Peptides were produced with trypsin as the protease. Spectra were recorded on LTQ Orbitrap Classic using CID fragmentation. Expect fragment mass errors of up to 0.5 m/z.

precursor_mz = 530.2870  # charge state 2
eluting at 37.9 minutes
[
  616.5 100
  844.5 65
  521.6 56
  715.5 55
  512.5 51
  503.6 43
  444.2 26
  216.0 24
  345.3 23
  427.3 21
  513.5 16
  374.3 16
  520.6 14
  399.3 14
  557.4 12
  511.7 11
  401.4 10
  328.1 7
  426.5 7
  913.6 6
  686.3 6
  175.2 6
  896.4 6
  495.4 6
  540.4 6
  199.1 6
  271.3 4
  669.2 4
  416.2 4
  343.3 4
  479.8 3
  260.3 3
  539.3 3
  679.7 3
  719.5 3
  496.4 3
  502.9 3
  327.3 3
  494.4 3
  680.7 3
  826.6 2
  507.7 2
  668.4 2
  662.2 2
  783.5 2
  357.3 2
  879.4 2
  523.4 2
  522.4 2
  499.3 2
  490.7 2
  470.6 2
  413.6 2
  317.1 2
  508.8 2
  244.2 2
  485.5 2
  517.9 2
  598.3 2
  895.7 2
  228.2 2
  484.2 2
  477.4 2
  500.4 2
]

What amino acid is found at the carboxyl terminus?
Lysine [K].

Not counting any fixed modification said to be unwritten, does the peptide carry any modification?
None to report.

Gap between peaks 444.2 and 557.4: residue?
For a gap of 113.2, the match is leucine or isoleucine (L/I), with residue mass 113.1.

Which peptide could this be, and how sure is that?
TNEVLENIK
Reliability: 0.99

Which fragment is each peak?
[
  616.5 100 [y5]
  844.5 65 [y7]
  521.6 56 [precursor-H2O++]
  715.5 55 [y6]
  512.5 51 [?]
  503.6 43 [y4]
  444.2 26 [b4]
  216.0 24 [b2]
  345.3 23 [b3]
  427.3 21 [b4-NH3]
  513.5 16 [?]
  374.3 16 [y3]
  520.6 14 [?]
  399.3 14 [?]
  557.4 12 [b5]
  511.7 11 [?]
  401.4 10 [?]
  328.1 7 [b3-NH3]
  426.5 7 [?]
  913.6 6 [b8]
  686.3 6 [b6]
  175.2 6 [?]
  896.4 6 [b8-NH3]
  495.4 6 [?]
  540.4 6 [b5-NH3]
  199.1 6 [b2-NH3]
  271.3 4 [?]
  669.2 4 [b6-NH3]
  416.2 4 [a4]
  343.3 4 [?]
  479.8 3 [?]
  260.3 3 [y2]
  539.3 3 [b5-H2O]
  679.7 3 [?]
  719.5 3 [?]
  496.4 3 [?]
  502.9 3 [?]
  327.3 3 [b3-H2O]
  494.4 3 [?]
  680.7 3 [?]
  826.6 2 [y7-H2O]
  507.7 2 [?]
  668.4 2 [b6-H2O]
  662.2 2 [?]
  783.5 2 [b7-NH3]
  357.3 2 [y3-NH3]
  879.4 2 [?]
  523.4 2 [?]
  522.4 2 [?]
  499.3 2 [?]
  490.7 2 [?]
  470.6 2 [?]
  413.6 2 [?]
  317.1 2 [?]
  508.8 2 [?]
  244.2 2 [?]
  485.5 2 [?]
  517.9 2 [?]
  598.3 2 [?]
  895.7 2 [?]
  228.2 2 [?]
  484.2 2 [?]
  477.4 2 [?]
  500.4 2 [?]
]

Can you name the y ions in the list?
y2, y3, y4, y5, y6 and y7.

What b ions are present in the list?
b2, b3, b4, b5, b6 and b8.

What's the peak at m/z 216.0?
Peak m/z 216.0 -> b2: the first 2 residues (TN), charge 1+.

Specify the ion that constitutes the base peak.
m/z 616.5 corresponds to y5, i.e. the last 5 residues (LENIK), charge 1+.